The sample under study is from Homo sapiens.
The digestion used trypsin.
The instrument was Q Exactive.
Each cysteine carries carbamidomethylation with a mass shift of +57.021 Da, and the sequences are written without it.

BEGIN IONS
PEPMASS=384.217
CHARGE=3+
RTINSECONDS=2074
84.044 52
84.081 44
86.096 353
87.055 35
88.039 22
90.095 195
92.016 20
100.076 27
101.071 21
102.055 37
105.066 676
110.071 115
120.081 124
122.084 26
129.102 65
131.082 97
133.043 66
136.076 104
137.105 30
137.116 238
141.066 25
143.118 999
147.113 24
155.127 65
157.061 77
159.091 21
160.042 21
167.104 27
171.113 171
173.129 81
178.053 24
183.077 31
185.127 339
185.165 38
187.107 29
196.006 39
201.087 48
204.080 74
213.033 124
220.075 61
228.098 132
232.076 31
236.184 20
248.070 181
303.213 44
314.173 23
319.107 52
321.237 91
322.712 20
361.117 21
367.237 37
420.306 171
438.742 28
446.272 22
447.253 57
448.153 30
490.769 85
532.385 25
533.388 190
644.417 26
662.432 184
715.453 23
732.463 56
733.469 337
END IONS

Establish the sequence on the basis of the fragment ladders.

The precursor's neutral mass is 1149.629 Da, given m/z 384.217 and charge 3+.

y ions: C-terminus first, starting mass water plus a proton (19.018):
y1 185.127: +166.109 = R(+10.01)
y2 321.237: +136.110 = K(+8.01)
y3 420.306: +99.069 = V
y4 533.388: +113.082 = L/I
y5 662.432: +129.044 = E
y6 733.469: +71.037 = A
Subtracting the last y ion from MH+: 417.17 = a stretch that the mass alone does not identify

Sequence with mass gaps: <gap 417.17>AELVK(+8.01)R(+10.01). L = Leu or Ile.

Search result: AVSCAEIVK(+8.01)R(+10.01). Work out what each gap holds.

AVSC(+57.02) accounts for the 417.17 gap (calc. 417.168).
Whole peptide: calculated 1149.629 Da, measured 1149.629.

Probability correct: 0.99
Interpreted peaks: 84.044 E-H2O immonium, 86.096 L/I immonium, 102.055 E immonium, 133.043 C(cam) immonium, 143.118 a_2, 171.113 b_2, 183.077 internal AE-H2O, 185.127 y_1, 187.107 internal VS, 201.087 internal AE, 204.080 internal CA-CO, 220.075 internal SC-CO, 232.076 internal CA, 236.184 internal VK(+8.01), 248.070 internal SC, 314.173 internal AEI, 319.107 internal SCA, 321.237 y_2, 322.712 y_5-H2O^2, 361.117 internal CAE, 367.237 y_6^2, 420.306 y_3, 438.742 y_7-NH3^2, 447.253 y_7^2, 448.153 internal SCAE, 490.769 y_8^2, 533.388 y_4, 644.417 y_5-H2O, 662.432 y_5, 715.453 y_6-H2O, 733.469 y_6